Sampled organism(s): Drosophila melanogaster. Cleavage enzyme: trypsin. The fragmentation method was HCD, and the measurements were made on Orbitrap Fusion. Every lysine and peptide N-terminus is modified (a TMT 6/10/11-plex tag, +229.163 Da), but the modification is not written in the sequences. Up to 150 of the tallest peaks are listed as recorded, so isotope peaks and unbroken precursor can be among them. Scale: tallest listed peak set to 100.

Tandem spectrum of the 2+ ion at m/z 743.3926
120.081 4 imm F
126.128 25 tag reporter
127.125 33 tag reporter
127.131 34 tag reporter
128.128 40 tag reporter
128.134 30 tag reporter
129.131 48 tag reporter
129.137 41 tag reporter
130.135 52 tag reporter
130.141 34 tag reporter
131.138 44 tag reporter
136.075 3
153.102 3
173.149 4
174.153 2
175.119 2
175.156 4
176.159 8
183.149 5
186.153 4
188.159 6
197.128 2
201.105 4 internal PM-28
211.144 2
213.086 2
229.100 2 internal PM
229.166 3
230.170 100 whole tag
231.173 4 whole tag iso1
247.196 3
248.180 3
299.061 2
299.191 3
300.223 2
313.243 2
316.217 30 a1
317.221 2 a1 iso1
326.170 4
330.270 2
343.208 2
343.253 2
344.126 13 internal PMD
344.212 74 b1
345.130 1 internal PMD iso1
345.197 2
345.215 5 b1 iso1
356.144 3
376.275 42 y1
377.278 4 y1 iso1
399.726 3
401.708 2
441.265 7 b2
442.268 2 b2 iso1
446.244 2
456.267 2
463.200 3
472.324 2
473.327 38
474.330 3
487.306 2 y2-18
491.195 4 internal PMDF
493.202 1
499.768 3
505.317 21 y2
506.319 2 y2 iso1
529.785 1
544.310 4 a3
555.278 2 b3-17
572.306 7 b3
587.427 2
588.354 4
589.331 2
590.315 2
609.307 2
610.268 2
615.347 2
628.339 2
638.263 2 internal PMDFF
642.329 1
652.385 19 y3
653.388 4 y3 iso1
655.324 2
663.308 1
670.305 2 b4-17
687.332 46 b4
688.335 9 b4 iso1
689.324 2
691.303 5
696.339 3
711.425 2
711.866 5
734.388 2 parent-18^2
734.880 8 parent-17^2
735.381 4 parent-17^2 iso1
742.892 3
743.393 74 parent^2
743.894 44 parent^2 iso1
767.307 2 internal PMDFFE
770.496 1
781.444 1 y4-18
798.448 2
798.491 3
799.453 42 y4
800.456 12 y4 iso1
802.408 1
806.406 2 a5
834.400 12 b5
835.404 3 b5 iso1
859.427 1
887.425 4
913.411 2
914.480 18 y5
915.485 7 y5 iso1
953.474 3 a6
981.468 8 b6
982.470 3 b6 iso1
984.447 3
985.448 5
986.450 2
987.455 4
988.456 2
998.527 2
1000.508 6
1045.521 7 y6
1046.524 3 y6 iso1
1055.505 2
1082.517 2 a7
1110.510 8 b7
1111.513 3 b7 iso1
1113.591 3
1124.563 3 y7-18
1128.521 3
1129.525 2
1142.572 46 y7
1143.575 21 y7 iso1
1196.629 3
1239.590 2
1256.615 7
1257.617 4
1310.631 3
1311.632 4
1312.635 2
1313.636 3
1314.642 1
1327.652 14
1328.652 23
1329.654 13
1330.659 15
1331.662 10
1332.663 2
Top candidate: NPMDFFEK
Assignment confidence: 0.99
Calculated monoisotopic mass: 1484.7739 Da; Precursor error: -2.2 ppm; Intensity explained: 77%; Bond coverage: 7 of 7; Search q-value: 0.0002; Protein: DnaJ-like-2, isoform A (Droj2, Q9VFV9); Residues: 84-91; Protein's organism: Drosophila melanogaster